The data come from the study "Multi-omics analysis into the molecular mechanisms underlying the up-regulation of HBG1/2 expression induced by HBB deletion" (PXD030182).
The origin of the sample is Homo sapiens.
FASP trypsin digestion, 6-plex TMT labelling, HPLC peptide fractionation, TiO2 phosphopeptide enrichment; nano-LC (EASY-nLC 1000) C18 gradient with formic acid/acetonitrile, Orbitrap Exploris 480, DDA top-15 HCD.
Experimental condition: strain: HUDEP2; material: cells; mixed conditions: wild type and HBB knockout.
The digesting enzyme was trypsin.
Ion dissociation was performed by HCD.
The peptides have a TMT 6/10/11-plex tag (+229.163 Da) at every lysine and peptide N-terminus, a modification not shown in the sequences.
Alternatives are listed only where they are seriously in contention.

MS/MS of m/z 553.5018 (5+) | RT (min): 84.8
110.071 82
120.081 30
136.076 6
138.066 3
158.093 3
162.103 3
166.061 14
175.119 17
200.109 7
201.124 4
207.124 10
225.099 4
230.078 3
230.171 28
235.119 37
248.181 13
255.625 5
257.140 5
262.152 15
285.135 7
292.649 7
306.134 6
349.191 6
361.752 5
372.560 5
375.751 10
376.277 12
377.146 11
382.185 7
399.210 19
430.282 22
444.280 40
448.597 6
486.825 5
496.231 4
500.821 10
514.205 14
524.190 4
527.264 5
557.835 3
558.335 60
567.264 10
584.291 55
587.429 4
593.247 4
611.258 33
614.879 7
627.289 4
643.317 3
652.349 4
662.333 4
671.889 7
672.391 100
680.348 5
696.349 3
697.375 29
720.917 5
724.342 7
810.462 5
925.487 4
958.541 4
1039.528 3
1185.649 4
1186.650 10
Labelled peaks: y_1 +R = 175.119; y_2 +S = 262.152; y_3 +H = 399.210; y_3^2 = 200.109; y_4 +Q = 527.264; y_5 +G = 584.291; y_5^2 = 292.649; y_6 +L = 697.375; y_6^2 = 349.191; y_7 +I = 810.462; y_8 +D = 925.487; y_9 +N = 1039.528; y_11^2 +HF = 662.333; b_1 +K = 587.429; b_2^2 +Y = 375.751; b_3^2 +H = 444.280; b_4^2 +I = 500.821; b_5^2 +D = 558.335; b_5^3 = 372.560; b_6^2 +L = 614.879; b_7^2 +D = 672.391; b_7^3 = 448.597; b_8^2 +P = 720.917; y_1-17 = 158.093; y_3-17 = 382.185; y_4-17^2 = 255.625; y_5-17 = 567.264; y_6-17 = 680.348; internal PH-28 = 207.124; internal HS = 225.099; internal ND = 230.078; internal PH = 235.119; internal HF-28 = 257.140; internal HF = 285.135; internal FND = 377.146; internal PHFN = 496.231; internal HFND = 514.205; internal PHFND = 611.258; internal PHFNDI = 724.342; immonium H = 110.071; immonium F = 120.081; immonium Y = 136.076; intact tag = 230.171
Ranked matches:
  KYHIDLDPHFNDILGQHSR (99%)
PTMs: only the fixed ones | Precursor error: +2.5 ppm | Share of listed intensity explained: 84% | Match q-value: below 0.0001 | Species: Homo sapiens | Precursor neutral mass: 2762.473 Da | Order not shown by the fragments: H9-F10